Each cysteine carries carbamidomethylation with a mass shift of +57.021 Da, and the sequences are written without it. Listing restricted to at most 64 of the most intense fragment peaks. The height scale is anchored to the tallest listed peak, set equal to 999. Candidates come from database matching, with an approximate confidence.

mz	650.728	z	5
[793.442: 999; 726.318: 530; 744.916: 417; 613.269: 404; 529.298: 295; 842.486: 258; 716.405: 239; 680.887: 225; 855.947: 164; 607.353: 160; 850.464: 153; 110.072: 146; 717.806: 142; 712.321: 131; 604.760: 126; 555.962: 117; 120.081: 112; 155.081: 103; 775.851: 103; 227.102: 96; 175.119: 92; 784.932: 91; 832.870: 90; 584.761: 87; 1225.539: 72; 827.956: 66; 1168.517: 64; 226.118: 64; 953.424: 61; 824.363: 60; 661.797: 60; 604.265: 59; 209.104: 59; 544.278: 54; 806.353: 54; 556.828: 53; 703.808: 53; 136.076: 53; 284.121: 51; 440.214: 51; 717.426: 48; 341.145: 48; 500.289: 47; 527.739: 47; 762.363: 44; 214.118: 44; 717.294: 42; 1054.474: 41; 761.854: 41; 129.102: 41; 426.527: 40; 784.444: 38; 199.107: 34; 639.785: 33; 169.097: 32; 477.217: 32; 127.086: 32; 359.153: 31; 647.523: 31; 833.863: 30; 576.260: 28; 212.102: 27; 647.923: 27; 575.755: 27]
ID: HADRYYFTNGPEVNPGAFTLQQLGEIRR 99%
Modifications: none; Theoretical neutral mass: 3248.6115 Da; Intensity explained: 81%; Backbone bonds with an ion: 17 of 27; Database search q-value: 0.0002; Precursor neutral mass: 3248.604 Da; Order not fixed by the main ion series: H1-A2, D3-Y6, Q21-R27
Labelled peaks:
- 110.072: imm. H
- 120.081: imm. F
- 127.086: int GP-CO
- 136.076: imm. Y
- 155.081: int GP
- 175.119: y1+
- 199.107: int PE-CO
- 209.104: b2+
- 212.102: int NP
- 214.118: int VN
- 226.118: int PGA
- 227.102: int PE
- 284.121: int GPE
- 440.214: int PEVN
- 477.217: b7++
- 500.289: y8++
- 527.739: b8++
- 529.298: y14+++
- 556.828: y9++
- 575.755: b9-H2O++
- 576.260: b9-H2O++ 13C
- 584.761: b9++
- 604.265: b10-H2O++
- 604.760: b10-NH3++
- 607.353: y10++
- 613.269: b10++
- 661.797: b11++
- 680.887: y11++
- 716.405: y12++
- 717.806: b12-NH3++
- 726.318: b12++
- 744.916: y13++
- 775.851: b13++
- 784.444: y14-H2O++
- 784.932: y14-NH3++
- 793.442: y14++
- 806.353: b6+
- 824.363: b14-NH3++
- 832.870: b14++
- 850.464: y15++
- 953.424: b7+
- 1054.474: b8+
- 1168.517: b9+
- 1225.539: b10+

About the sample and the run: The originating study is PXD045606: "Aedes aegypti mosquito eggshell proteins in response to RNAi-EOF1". Species of origin: Aedes aegypti aegypti. Recorded for this sample: material: eggshell from mature ovarian follicles; extract: 6 M guanidine hydrochloride extraction, gel band; time: 4 days after blood meal. Cleaved with trypsin. Instrument: Q Exactive Plus.